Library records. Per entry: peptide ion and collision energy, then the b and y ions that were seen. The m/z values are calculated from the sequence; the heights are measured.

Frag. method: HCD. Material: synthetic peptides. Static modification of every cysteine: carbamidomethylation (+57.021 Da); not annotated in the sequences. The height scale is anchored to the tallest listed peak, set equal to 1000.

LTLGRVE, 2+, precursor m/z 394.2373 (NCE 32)
148.060 [20] "y1"
215.139 [140] "b2"
247.129 [40] "y2"
287.171 [20] "y5(2+)"
403.230 [20] "y3"
460.251 [470] "y4"
573.336 [1000] "y5"
674.383 [650] "y6"

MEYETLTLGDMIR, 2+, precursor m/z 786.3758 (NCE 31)
175.119 [210] "y1"
261.090 [650] "b2"
419.243 [150] "y3"
424.154 [250] "b3"
534.270 [110] "y4"
553.196 [80] "b4"
591.292 [530] "y5"
704.376 [340] "y6"
805.424 [1000] "y7"
918.508 [510] "y8"
1019.555 [680] "y9"
1148.598 [340] "y10"
1311.661 [330] "y11"

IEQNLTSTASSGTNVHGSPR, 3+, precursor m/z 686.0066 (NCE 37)
175.119 [270] "y1"
243.134 [420] "b2"
272.172 [350] "y2"
277.146 [140] "y5(2+)"
359.204 [200] "y3"
371.193 [180] "b3"
416.225 [740] "y4"
434.225 [110] "y8(2+)"
462.736 [130] "y9(2+)"
485.235 [180] "b4"
506.252 [150] "y10(2+)"
549.768 [280] "y11(2+)"
553.284 [1000] "y5"
585.286 [350] "y12(2+)"
635.810 [140] "y13(2+)"
652.353 [210] "y6"
679.326 [200] "y14(2+)"
766.395 [210] "y7"
843.414 [110] "y17(2+)"
867.443 [150] "y8"
924.465 [400] "y9"
1011.497 [560] "y10"
1098.529 [820] "y11"
1169.566 [460] "y12"
1270.613 [220] "y13"
1357.646 [190] "y14"
1458.693 [160] "y15"

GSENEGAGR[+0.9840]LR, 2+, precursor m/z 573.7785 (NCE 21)
145.061 [50] "b2"
175.119 [130] "y1"
274.103 [60] "b3"
288.203 [290] "y2"
388.146 [120] "b4"
437.230 [90] "y8(2+)"
445.288 [80] "y3"
501.752 [170] "y9(2+)"
502.310 [540] "y4"
517.189 [340] "b5"
545.268 [50] "y10(2+)"
630.368 [1000] "y6"
645.247 [120] "b7"
759.411 [240] "y7"
859.354 [70] "b9"
873.454 [220] "y8"
972.438 [50] "b10"
1002.496 [20] "y9"

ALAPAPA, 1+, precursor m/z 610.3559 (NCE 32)
185.128 [100] "b2"
187.108 [1000] "y2"
256.166 [90] "b3"
258.145 [60] "y3"
353.218 [100] "b4"
355.198 [280] "y4"
424.255 [70] "b5"
426.235 [60] "y5"

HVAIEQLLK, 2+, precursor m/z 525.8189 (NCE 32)
147.113 [270] "y1"
237.135 [1000] "b2"
260.197 [210] "y2"
275.653 [50] "b5(2+)"
308.172 [100] "b3"
339.682 [90] "b6(2+)"
373.281 [100] "y3"
396.224 [30] "b7(2+)"
421.256 [110] "b4"
501.340 [90] "y4"
550.298 [130] "b5"
630.382 [80] "y5"
678.357 [310] "b6"
743.466 [90] "y6"
791.441 [230] "b7"
814.503 [840] "y7"
904.525 [40] "b8"
913.572 [250] "y8"

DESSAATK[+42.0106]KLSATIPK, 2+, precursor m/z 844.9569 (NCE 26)
147.113 [20] "y1"
244.166 [1000] "y2"
245.077 [40] "b2"
332.109 [20] "b3"
357.250 [60] "y3"
458.297 [40] "y4"
490.178 [30] "b5"
529.334 [30] "y5"
561.215 [50] "b6"
564.853 [30] "y10(2+)"
600.372 [50] "y11(2+)"
616.366 [70] "y6"
635.890 [20] "y12(2+)"
662.263 [30] "b7"
666.836 [70] "b13(2+)"
679.406 [60] "y13(2+)"
722.922 [150] "y14(2+)"
729.451 [70] "y7"
787.443 [90] "y15(2+)"
832.368 [50] "b8"
857.545 [90] "y8"
960.463 [20] "b9"
1027.651 [70] "y9"
1073.547 [80] "b10"
1128.699 [120] "y10"
1160.579 [40] "b11"
1199.736 [90] "y11"
1231.616 [40] "b12"
1270.773 [30] "y12"
1332.664 [60] "b13"
1445.748 [280] "b14"

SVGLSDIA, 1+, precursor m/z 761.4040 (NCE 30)
187.108 [160] "b2"
203.139 [110] "y2"
244.129 [630] "b3"
357.213 [480] "b4"
405.198 [140] "y4"
444.245 [210] "b5"
518.282 [60] "y5"
559.272 [1000] "b6"
575.304 [180] "y6"
672.356 [570] "b7"
674.372 [20] "y7"

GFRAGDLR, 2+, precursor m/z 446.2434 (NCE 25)
175.119 [40] "y1"
288.203 [970] "y2"
361.198 [20] "b3"
531.289 [30] "y5"
604.284 [1000] "b6"
717.368 [30] "b7"

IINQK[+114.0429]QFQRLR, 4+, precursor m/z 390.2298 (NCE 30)
175.119 [140] "y1"
227.175 [120] "b2"
286.685 [40] "y4(2+)"
288.203 [50] "y2"
360.219 [280] "y5(2+)"
406.567 [110] "y8(3+)"
424.248 [740] "y6(2+)"
482.276 [90] "y10(3+)"
545.317 [580] "y7(2+)"
609.347 [930] "y8(2+)"
666.368 [1000] "y9(2+)"

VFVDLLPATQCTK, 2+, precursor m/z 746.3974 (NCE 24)
247.144 [180] "b2"
346.213 [30] "b3"
403.197 [10] "y7(2+)"
408.191 [20] "y3"
461.239 [60] "b4"
536.250 [20] "y4"
574.324 [150] "b5"
637.297 [20] "y5"
687.408 [150] "b6"
708.334 [20] "y6"
805.387 [1000] "y7"
918.471 [160] "y8"
1031.555 [40] "y9"
1146.582 [90] "y10"
1245.651 [70] "y11"